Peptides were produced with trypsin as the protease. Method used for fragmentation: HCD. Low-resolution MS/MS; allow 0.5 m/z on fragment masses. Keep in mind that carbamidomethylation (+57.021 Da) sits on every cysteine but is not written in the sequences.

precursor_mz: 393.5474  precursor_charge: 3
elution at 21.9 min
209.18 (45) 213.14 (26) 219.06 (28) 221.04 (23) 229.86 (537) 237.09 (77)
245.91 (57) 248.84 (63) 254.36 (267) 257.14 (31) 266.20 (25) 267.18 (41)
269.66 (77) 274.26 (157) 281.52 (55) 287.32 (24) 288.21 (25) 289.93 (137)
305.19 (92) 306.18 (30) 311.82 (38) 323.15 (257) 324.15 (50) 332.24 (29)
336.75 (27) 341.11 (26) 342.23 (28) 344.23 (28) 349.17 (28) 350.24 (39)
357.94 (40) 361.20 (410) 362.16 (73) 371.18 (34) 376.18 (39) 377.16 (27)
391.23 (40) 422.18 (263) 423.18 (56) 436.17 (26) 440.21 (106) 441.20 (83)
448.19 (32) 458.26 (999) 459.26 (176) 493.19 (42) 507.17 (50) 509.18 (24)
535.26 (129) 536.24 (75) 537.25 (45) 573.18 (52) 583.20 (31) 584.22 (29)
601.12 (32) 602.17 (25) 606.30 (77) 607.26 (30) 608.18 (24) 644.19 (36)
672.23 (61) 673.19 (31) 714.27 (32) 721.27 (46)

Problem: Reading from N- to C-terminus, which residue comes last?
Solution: R, arginine.

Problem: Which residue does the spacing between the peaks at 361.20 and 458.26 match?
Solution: The interval measures 97.06 and matches proline (P), residue mass 97.05.

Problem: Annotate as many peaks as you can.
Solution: 274.26: y(2) +VR, 361.20: y(3) +S, 458.26: y(4) +P, 229.86: y(4)++, 573.18: y(5) +D, 323.15: b(3) +GQH, 422.18: b(4) +V, 535.26: b(5) +I, 606.30: b(6) +A, 721.27: b(7) +D, 440.21: y(4)-H2O, 305.19: b(3)-H2O, 362.16: y(3) isotope, 423.18: b(4) isotope, 459.26: y(4) isotope, 607.26: b(6) isotope

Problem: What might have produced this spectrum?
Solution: {"GQHVIADPSVR": "99%"}

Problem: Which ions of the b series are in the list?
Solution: b3, b4, b5, b6 and b7.

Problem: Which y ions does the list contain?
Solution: y2, y3, y4 and y5.